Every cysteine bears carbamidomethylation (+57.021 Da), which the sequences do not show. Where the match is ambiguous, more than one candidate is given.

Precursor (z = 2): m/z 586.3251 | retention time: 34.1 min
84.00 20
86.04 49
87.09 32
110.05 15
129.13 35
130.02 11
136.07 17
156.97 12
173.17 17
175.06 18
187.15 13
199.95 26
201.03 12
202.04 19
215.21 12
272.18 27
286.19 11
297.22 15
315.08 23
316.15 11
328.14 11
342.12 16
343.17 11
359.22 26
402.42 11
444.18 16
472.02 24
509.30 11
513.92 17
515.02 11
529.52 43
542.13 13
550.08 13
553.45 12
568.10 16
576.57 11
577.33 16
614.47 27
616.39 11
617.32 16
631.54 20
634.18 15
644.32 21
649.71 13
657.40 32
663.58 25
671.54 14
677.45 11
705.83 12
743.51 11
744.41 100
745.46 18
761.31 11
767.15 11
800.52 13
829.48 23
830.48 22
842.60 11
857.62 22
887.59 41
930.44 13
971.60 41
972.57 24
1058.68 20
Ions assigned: a2 173.17, y1 175.06, y2 272.18, b3-H2O 297.22, b3 315.08, y3-NH3 342.12, y3 359.22, y5 529.52, precursor-H2O²⁺ 577.33, y6 657.40, y7 744.41, y7 13C 745.46, y8 857.62, y9 971.60, y9 13C 972.57, y10 1058.68
Assignment: LSNLSQGLSPR
Assignment confidence: 99%
Calculated monoisotopic mass: 1170.6357 Da; Precursor mass error: -0.0 ppm; Backbone bonds with an ion: 9 of 10; Protein: Uncharacterized protein (TGME49_260520, S8F4B9); Protein positions: 223-233; Measured neutral mass: 1170.636 Da; Order not shown by the fragments: G7-L8

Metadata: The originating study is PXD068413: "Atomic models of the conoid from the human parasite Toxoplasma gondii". The origin of the sample is Toxoplasma gondii. Cryo-EM structures of the Toxoplasma gondii conoid complexes were determined and conoid proteins identified. Proteomics of isolated conoid preparations (gel-separated, pooled sections) supported protein identification; a single run is deposited. The enzyme used for digestion was trypsin. Spectra from Orbitrap Eclipse. Fragment m/z values are accurate only to about 0.5.